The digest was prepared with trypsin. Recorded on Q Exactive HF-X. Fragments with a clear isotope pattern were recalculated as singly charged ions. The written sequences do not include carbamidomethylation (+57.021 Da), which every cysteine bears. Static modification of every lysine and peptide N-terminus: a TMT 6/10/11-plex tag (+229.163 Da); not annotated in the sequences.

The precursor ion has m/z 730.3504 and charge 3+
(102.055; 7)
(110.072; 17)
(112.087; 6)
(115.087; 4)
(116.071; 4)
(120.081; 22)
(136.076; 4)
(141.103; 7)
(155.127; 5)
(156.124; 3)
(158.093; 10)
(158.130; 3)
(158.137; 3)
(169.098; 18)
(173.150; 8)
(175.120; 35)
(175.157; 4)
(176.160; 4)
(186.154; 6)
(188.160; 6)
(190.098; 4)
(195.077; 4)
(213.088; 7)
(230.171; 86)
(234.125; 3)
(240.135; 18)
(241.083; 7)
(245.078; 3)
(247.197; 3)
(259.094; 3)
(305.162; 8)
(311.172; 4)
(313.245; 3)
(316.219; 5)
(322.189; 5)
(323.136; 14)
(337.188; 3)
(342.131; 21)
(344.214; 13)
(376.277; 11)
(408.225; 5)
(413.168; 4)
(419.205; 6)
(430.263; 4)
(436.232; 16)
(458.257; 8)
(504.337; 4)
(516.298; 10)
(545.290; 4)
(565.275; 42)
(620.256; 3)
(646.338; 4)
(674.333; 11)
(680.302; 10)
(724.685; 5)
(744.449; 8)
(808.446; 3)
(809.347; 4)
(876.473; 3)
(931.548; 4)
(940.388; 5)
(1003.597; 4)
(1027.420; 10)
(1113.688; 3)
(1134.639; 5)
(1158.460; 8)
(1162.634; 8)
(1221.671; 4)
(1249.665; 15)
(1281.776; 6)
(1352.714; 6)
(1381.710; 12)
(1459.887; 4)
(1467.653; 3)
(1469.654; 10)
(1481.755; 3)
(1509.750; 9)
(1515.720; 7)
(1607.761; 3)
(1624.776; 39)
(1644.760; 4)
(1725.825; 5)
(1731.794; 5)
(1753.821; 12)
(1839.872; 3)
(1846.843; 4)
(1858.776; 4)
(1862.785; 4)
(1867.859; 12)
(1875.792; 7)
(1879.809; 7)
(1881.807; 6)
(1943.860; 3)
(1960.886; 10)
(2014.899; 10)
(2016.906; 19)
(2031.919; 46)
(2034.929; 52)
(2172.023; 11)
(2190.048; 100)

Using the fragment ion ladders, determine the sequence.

The neutral mass of the precursor (m/z 730.3504, 3+) is 2188.029 Da.

y ladder, starting at 19.018 for water plus a proton, read from the C-terminus:
y1 175.120: +156.102 = R
y2 322.189: +147.069 = F
y3 436.232: +114.043 = N
y4 565.275: +129.043 = E
y5 680.302: +115.027 = D
y6 809.347: +129.045 = E
y7 940.388: +131.041 = M
y8 1027.420: +87.032 = S
y9 1158.460: +131.040 = M
y10 1515.720: +357.260 = K(+229.16)
y11 1644.760: +129.040 = E
y12 1731.794: +87.034 = S
Last y ion to whole peptide (MH+): 457.24 = perhaps M + P, or N + N, after taking off the terminal +229.16 (order unknown)

With a proton (1.007) as the starting point, the b ladder from the N-terminus reads:
b1 344.214: +343.207 = N with the terminal +229.16
b2 458.257: +114.043 = N
b3 545.290: +87.033 = S
b4 674.333: +129.043 = E
b6 1162.634: +488.301 = perhaps K(+229.16) + M (order unknown)
b7 1249.665: +87.031 = S
b9 1509.750: +260.085 = perhaps E + M (order unknown)
b10 1624.776: +115.026 = D
b11 1753.821: +129.045 = E
b12 1867.859: +114.038 = N
(MH+ - H2O) less the final b ion: 303.17 = perhaps F + R (order unknown)

The peptide in the match is NNSEKMSMEDENFR, at 2188.029 Da by calculation.

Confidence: 99%
What each peak is: 230.171 [tag ion]; 565.275 [y4]; 1624.776 [b10]; 175.120 [y1]; 120.081 [Imm-F]; 436.232 [y3]; 1249.665 [b7]; 344.214 [b1]; 1867.859 [b12]; 1753.821 [b11]; 674.333 [b4]; 516.298 [b5++]; 158.093 [y1-NH3]; 1027.420 [y8]; 680.302 [y5]; 1509.750 [b9]; 1158.460 [y9]; 305.162 [y2-NH3]; 1162.634 [b6]; 458.257 [b2]; 102.055 [Imm-E]; 1515.720 [y10]; 112.087 [Imm-R-NH3]; 419.205 [y3-NH3]; 1725.825 [a11]; 940.388 [y7]; 724.685 [precursor-NH3+++]; 322.189 [y2]; 1731.794 [y12]; 1134.639 [a6]; 316.219 [a1]; 1221.671 [a7]; 809.347 [y6]; 1644.760 [y11]; 646.338 [a4]; 430.263 [a2]; 545.290 [b3]; 1481.755 [a9]; 1607.761 [b10-NH3]; 1839.872 [a12]